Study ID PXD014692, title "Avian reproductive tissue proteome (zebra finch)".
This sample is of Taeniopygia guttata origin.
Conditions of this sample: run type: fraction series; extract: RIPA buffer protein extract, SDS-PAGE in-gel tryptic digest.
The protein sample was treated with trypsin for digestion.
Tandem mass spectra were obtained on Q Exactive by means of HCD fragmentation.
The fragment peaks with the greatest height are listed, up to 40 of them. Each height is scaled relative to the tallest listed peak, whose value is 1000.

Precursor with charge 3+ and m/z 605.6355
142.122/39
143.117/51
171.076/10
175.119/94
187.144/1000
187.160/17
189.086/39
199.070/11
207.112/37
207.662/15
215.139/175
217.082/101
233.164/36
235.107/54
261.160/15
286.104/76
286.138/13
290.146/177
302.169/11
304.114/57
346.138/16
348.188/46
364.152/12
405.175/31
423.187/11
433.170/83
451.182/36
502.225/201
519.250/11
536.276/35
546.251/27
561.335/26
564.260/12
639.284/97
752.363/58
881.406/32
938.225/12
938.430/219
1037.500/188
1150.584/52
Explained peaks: [(175.119, "y(1)"), (290.146, "y(2)"), (405.175, "y(3)"), (502.225, "y(4)"), (639.284, "y(5)"), (752.363, "y(6)"), (881.406, "y(7)"), (938.430, "y(8)"), (1037.500, "y(9)"), (519.250, "y(9)++"), (1150.584, "y(10)"), (215.139, "b(2)"), (302.169, "b(3)"), (187.144, "a(2)"), (189.086, "internal-SE-CO"), (199.070, "internal-SE-H2O"), (207.112, "internal-SF-CO"), (217.082, "internal-SE"), (233.164, "internal-FI-CO"), (235.107, "internal-SF"), (261.160, "internal-FI"), (286.104, "internal-SES-H2O"), (286.138, "internal-VGE"), (304.114, "internal-SES"), (346.138, "internal-ESF-H2O"), (348.188, "internal-SFI"), (364.152, "internal-ESF"), (451.182, "internal-SESF")]
Likeliest peptide: TLSESFIVGELHPDDR [high]
Modified residues: none
Chemical formula: C79H123N21O28
Theoretical neutral mass: 1813.8846 Da
Error: +0.0 ppm
Bonds covered: 12 of 15
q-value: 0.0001
Source protein: Cytochrome b5 (LOC100228221, A0A674HQI9)
Neutral mass: 1813.885 Da